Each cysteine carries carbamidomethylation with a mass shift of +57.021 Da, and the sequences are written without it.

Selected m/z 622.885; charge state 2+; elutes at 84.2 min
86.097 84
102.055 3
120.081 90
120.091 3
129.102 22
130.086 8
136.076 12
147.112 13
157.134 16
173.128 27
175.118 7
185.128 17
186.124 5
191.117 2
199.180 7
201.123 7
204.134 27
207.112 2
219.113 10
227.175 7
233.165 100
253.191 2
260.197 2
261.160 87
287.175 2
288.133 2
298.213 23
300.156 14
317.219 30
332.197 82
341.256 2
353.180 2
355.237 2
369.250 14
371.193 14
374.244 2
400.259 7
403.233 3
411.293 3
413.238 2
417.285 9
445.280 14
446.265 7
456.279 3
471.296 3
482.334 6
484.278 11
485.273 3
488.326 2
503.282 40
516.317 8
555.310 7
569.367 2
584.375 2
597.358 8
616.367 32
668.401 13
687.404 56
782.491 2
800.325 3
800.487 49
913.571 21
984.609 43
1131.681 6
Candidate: LFALLALGEIGK, high
Modified residues: none | Chemical formula: C60H101N13O15 | Explained intensity: 86% | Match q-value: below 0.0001 | Protein match: TATA-binding protein interacting (TIP20) domain-containing protein (DPMN_021261, A0A9D4SBN0) | Position in protein: 114-125 | Stretches of unproven order: none
Explained peaks:
86.097 84 L/I immonium
102.055 3 E immonium
120.081 90 F immonium
120.091 3 ?
129.102 22 y1-H2O
130.086 8 y1-NH3
136.076 12 ?
147.112 13 y1
157.134 16 AL-CO internal
173.128 27 ?
175.118 7 ?
185.128 17 AL internal
186.124 5 y2-H2O
191.117 2 FA-CO internal
199.180 7 LL-CO internal
201.123 7 ?
204.134 27 y2
207.112 2 ?
219.113 10 FA internal
227.175 7 LL internal
233.165 100 a2
253.191 2 ?
260.197 2 ?
261.160 87 b2
287.175 2 ?
288.133 2 ?
298.213 23 ALL internal
300.156 14 LGE internal
317.219 30 y3
332.197 82 b3
341.256 2 ?
353.180 2 ?
355.237 2 LALG internal
369.250 14 ALLA internal
371.193 14 ALGE internal
374.244 2 ?
400.259 7 ?
403.233 3 ?
411.293 3 LLAL internal
413.238 2 LGEI internal
417.285 9 a4
445.280 14 b4
446.265 7 y4
456.279 3 ?
471.296 3 ?
482.334 6 ?
484.278 11 ?
485.273 3 y5-H2O
488.326 2 ?
503.282 40 y5
516.317 8 ?
555.310 7 ?
569.367 2 ?
584.375 2 ?
597.358 8 ?
616.367 32 y6
668.401 13 ?
687.404 56 y7
782.491 2 ?
800.325 3 ?
800.487 49 y8
913.571 21 y9
984.609 43 y10
1131.681 6 y11

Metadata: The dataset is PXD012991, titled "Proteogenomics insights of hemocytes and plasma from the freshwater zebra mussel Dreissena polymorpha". Sample source (organism): Dreissena polymorpha. Peptides were produced with trypsin as the protease. Instrument | Q Exactive.